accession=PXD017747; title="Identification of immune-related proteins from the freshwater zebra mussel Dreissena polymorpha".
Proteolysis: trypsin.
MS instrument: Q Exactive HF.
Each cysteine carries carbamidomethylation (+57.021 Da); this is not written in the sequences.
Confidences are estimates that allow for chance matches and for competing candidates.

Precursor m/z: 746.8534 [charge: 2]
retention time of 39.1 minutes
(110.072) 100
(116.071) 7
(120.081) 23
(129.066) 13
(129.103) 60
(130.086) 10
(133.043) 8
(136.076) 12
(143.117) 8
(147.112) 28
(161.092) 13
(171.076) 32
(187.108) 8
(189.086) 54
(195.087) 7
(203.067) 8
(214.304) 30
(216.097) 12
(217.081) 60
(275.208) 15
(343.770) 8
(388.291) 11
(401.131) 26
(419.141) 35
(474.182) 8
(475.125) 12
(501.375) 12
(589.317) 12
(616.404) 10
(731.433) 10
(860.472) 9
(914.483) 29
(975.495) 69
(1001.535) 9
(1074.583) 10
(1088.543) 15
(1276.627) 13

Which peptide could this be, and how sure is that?
TDSDVDEDDILKK (confidence 0.99)

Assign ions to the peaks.
129.103 y1-18 | 130.086 y1-17 | 147.112 y1 | 189.086 a2 | 203.067 int. DS | 217.081 b2 | 275.208 y2 | 388.291 y3 | 401.131 b4-18 | 419.141 b4 | 501.375 y4 | 616.404 y5 | 731.433 y6 | 860.472 y7 | 975.495 y8 | 1276.627 y11

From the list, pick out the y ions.
y1, y2, y3, y4, y5, y6, y7, y8 and y11.

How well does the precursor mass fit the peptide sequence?
By calculation the m/z is 746.8543, which means an error of -1.2 ppm.

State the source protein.
Drebrin-like protein (DPMN_098382, A0A9D4R6M6), residues 42 to 54.